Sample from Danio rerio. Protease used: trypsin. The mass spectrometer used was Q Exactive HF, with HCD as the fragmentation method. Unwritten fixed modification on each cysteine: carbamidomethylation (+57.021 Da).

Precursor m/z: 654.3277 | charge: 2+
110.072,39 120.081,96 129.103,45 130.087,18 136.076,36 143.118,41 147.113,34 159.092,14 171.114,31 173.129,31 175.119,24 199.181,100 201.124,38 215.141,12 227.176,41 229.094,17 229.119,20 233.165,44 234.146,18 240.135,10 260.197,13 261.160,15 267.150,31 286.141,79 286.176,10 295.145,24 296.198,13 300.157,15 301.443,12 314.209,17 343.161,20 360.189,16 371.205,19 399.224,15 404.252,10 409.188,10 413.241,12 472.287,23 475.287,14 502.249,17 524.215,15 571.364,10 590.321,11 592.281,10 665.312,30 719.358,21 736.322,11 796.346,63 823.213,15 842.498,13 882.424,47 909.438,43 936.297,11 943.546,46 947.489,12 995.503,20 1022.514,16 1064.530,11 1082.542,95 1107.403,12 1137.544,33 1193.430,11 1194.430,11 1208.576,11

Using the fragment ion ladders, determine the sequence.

In neutral form, the 2+ precursor at m/z 654.3277 has a mass of 1306.641 Da.

Here is the y series, read from the C-terminus and starting from water plus a proton (19.018):
y1 147.113: +128.095 = K
y2 234.146: +87.033 = S
y3 371.205: +137.059 = H
y4 502.249: +131.044 = M
y5 665.312: +163.063 = Y
y6 796.346: +131.034 = M
y7 909.438: +113.092 = L/I
y8 1022.514: +113.076 = L/I
y9 1137.544: +115.030 = D
y10 1208.576: +71.032 = A
What is left from the last y ion to MH+: 99.07 = V

b series (read from the N-terminus; start 1.007, a proton):
b2 171.114: +170.107 = a gap consistent with A + V, or G + L/I
b3 286.141: +115.027 = D
b4 399.224: +113.083 = L/I

Peptide matched to the spectrum: VADLLMYMHSK, computed mass 1306.641 Da. The mass differences alone cannot distinguish L from I.

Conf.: 0.99
Peak identities: 147.113: y_1, 234.146: y_2, 371.205: y_3, 502.249: y_4, 665.312: y_5, 796.346: y_6, 909.438: y_7, 1022.514: y_8, 1137.544: y_9, 1208.576: y_10, 171.114: b_2, 286.141: b_3, 399.224: b_4, 129.103: y_1-H2O, 130.087: y_1-NH3, 143.118: a_2, 300.157: ADL internal, 413.241: ADLL internal, 110.072: imm H, 136.076: imm Y
Probably co-isolated: LISLYEDAGISK (2+), giving 227.176: b_2, 314.209: b_3, 404.252: y_4, 475.287: y_5, 719.358: y_7, 882.424: y_8, 995.503: y_9, 1082.542: y_10